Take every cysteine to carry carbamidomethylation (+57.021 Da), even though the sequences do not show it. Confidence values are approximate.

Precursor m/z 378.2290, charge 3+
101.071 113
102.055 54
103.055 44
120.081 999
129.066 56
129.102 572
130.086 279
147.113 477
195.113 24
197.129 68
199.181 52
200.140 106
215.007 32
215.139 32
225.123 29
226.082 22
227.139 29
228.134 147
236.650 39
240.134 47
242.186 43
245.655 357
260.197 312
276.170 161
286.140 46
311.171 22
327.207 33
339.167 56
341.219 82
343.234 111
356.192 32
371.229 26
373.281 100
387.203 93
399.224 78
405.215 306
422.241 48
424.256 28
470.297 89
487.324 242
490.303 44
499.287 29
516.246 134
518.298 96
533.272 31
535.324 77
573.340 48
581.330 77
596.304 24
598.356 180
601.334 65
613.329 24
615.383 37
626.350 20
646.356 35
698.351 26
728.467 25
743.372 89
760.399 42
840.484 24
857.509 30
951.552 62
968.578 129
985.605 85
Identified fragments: 120.081 immonium F, 129.102 y1-H2O, 147.113 y1, 260.197 y2, 405.215 b3, 130.086 y1-NH3, 487.324 y4, 598.356 y5-NH3, 276.170 b2, 228.134 int NL, 968.578 y8-NH3, 101.071 immonium Q, 200.140 int NL-CO, 373.281 y3, 518.298 b4, 387.203 b3-H2O, 470.297 y4-NH3, 743.372 b6-NH3, 985.605 y8, 341.219 int NLI, 102.055 immonium E, 490.303 a4, 242.186 y2-H2O, 760.399 b6, 615.383 y5, 646.356 b5, 356.192 int IQN, 857.509 y7, 499.287 int KEIQ, 371.229 int KEI, 728.467 y6, 840.484 y7-NH3
Best hit: FKEIQNLIK, confident
Modified residues: none | Molecular formula: C53H89N13O14 | Theoretical neutral mass: 1131.6652 Da | Precursor error: -0.0 ppm | Backbone bonds with an ion: 8 of 8 | Protein: Isochorismatase domain-containing protein 1 (ISOC1, Q96CN7) | Observed mass: 1131.665 Da | Residues whose order the peaks leave open: none

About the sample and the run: Biological source: Homo sapiens. Digest: trypsin. MS/MS acquired on Q Exactive HF. Multiply charged fragments may be listed at their singly charged m/z, since the data were charge-deconvoluted.